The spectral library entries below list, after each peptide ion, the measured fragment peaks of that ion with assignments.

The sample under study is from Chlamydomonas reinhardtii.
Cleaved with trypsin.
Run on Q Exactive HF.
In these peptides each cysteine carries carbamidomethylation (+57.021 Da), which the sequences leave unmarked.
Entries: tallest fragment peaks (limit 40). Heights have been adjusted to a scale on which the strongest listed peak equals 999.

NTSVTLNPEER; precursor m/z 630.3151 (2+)
175.119; 65 y1,
178.053; 40,
210.025; 169,
272.124; 40,
281.088; 46,
338.109; 72,
349.125; 56,
357.215; 78,
377.121; 110,
385.209; 98,
395.129; 55,
435.144; 76,
452.152; 60,
453.155; 72,
489.279; 162,
491.161; 149,
509.175; 179,
530.256; 81 y4,
576.314; 202,
598.301; 42,
611.298; 47,
616.314; 89,
633.332; 611,
634.335; 999,
644.300; 94 y5,
746.415; 281,
748.426; 186,
757.381; 115 y6,
785.438; 46,
804.438; 462,
847.410; 41,
850.432; 38,
858.434; 538 y7,
861.464; 574,
901.462; 37,
918.485; 489,
957.504; 245 y8,
976.498; 177,
1044.536; 457 y9,
1090.559; 416
ID confidence: 99%

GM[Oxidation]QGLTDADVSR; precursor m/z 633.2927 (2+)
110.071; 18,
125.072; 17,
129.103; 22,
141.066; 18 b2-CH4SO,
148.087; 21,
155.082; 16,
158.093; 16 y1-NH3,
160.043; 29,
164.082; 19,
175.119; 54 y1,
178.054; 72,
188.037; 37,
205.065; 33 b2,
210.026; 351,
212.021; 26,
222.089; 14,
252.037; 20,
269.124; 15 b3-CH4SO,
299.171; 16 QGL internal,
304.788; 30,
309.120; 25,
361.219; 105 y3,
408.222; 20,
414.190; 29,
422.203; 20,
424.216; 34,
474.224; 27,
522.764; 42,
547.286; 340 y5,
573.259; 51,
582.244; 34,
601.784; 44,
616.304; 51,
623.296; 39,
662.307; 299 y6,
763.357; 674 y7,
876.435; 280 y8,
933.463; 999 y9,
1044.496; 447 y10-NH3,
1061.524; 230 y10
ID confidence: 99%

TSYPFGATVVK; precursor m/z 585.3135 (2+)
110.072; 61,
120.081; 72 F immonium,
123.081; 52,
129.102; 134 y1-H2O,
136.076; 540 Y immonium,
147.113; 74 y1,
175.119; 121,
178.053; 194,
189.087; 78 b2,
210.026; 587,
211.144; 99,
217.133; 91,
303.178; 87,
304.784; 49,
311.173; 49,
334.140; 51 b3-H2O,
337.161; 47,
339.173; 49,
369.188; 70,
373.189; 67 PFGA internal,
409.743; 132 y8(2+),
448.977; 71,
456.229; 201,
458.233; 100,
484.247; 109,
485.029; 78,
526.269; 86 y10-NH3(2+),
545.298; 86,
550.305; 96,
555.295; 329,
566.329; 336,
568.298; 151,
574.363; 245 y6,
602.860; 639,
604.834; 329,
620.869; 227,
622.851; 164,
685.303; 140,
721.422; 632 y7,
818.475; 999 y8
ID confidence: 99%

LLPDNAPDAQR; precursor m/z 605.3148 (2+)
110.072; 23,
129.103; 25,
136.076; 45,
175.119; 66 y1,
185.092; 33 PD-CO internal,
199.180; 54 a2,
210.025; 162,
213.087; 55 PD internal,
223.156; 58,
226.020; 46,
251.151; 35,
318.146; 26,
327.129; 128 PDN internal,
370.172; 25,
374.214; 172 y3,
381.141; 24,
398.168; 62 PDNA internal,
443.238; 56,
483.718; 44 y9-NH3(2+),
489.244; 33 y4,
492.229; 33 y9(2+),
522.259; 29,
528.231; 20,
532.273; 33,
554.257; 25,
569.260; 42,
581.812; 25,
586.296; 871 y5,
622.841; 144,
640.310; 23 y6-NH3,
651.271; 25,
657.331; 228 y6,
701.359; 28,
771.376; 811 y7,
855.344; 159,
886.402; 810 y8,
897.376; 139,
962.492; 145,
983.452; 999 y9,
1009.420; 97
ID confidence: 99%